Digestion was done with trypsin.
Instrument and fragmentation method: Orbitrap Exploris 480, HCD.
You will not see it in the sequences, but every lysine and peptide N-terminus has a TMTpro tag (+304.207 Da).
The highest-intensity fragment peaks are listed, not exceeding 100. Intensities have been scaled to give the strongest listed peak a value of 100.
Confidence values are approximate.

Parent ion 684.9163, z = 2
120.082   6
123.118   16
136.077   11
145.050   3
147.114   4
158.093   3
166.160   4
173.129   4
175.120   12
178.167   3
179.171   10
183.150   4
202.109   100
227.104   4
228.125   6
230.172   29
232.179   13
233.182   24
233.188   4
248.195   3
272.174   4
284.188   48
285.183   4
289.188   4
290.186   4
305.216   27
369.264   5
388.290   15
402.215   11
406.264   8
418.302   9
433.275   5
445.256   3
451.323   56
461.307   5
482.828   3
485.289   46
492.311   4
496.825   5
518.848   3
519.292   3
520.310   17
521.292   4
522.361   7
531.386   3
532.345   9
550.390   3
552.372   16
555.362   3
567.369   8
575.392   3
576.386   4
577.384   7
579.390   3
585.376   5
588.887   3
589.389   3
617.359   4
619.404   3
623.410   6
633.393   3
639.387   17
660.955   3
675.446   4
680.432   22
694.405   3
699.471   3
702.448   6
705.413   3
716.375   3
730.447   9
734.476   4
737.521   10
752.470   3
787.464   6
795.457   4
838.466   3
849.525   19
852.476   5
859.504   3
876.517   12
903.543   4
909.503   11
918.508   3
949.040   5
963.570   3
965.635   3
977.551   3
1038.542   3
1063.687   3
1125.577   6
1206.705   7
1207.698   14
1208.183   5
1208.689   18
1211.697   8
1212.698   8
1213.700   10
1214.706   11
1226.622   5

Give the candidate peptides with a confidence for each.
TNPIGMK, 99%

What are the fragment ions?
y1: 451.323
whole tag: 305.216
y5: 849.525
y3: 639.387
b2: 520.310
b4: 730.447
b1: 406.264
a4: 702.448
b5: 787.464
b3: 617.359
a2: 492.311
y6: 963.570
b6: 918.508
y4: 752.470

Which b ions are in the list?
b1, b2, b3, b4, b5 and b6.